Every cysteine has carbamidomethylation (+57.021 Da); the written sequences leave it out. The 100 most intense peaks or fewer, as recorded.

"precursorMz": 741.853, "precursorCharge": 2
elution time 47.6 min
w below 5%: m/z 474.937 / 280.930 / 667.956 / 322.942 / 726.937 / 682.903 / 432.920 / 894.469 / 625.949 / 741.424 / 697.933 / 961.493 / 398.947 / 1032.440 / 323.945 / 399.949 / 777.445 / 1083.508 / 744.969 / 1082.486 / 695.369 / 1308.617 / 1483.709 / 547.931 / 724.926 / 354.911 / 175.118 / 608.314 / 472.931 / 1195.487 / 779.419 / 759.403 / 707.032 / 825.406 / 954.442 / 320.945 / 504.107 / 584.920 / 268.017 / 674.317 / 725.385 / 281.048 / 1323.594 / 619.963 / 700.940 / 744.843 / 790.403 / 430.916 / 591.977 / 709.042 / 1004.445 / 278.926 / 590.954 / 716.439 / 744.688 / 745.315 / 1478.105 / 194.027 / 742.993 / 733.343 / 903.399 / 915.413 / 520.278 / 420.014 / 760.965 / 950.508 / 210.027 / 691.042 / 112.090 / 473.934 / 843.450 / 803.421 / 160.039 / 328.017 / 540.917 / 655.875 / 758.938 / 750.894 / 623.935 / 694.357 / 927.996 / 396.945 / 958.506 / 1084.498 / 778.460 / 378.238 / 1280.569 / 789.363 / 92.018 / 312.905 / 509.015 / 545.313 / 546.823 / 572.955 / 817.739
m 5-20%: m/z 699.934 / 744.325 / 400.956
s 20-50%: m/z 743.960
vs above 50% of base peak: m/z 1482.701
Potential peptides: {"AATREEMNEYLR": "60%"}
Measured neutral mass: 1481.691 Da
Annotated peaks: 175.118 [y1], 694.357 [y5], 733.343 [prec-NH3++], 789.363 [b7], 825.406 [y6], 903.399 [b8], 954.442 [y7], 1004.445 [a9], 1032.440 [b9], 1195.487 [b10], 1323.594 [y10-NH3], 1482.701 [prec], 1483.709 [prec M+1]

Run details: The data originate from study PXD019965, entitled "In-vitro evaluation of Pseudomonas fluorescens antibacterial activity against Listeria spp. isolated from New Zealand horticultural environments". Sample from Pseudomonas fluorescens. Pseudomonas fluorescens isolates from an apple packhouse that inhibit Listeria on solid media were profiled by whole-cell lysate proteomics to compare secretion system proteins, especially the type VI secretion system, among strains. Four strains were analysed. Sample conditions: material: cells; medium: BHI broth; time: 24 h growth; extract: whole-cell lysate, tryptic digest. Cleaved with trypsin. The instrument in this experiment was TripleTOF 6600.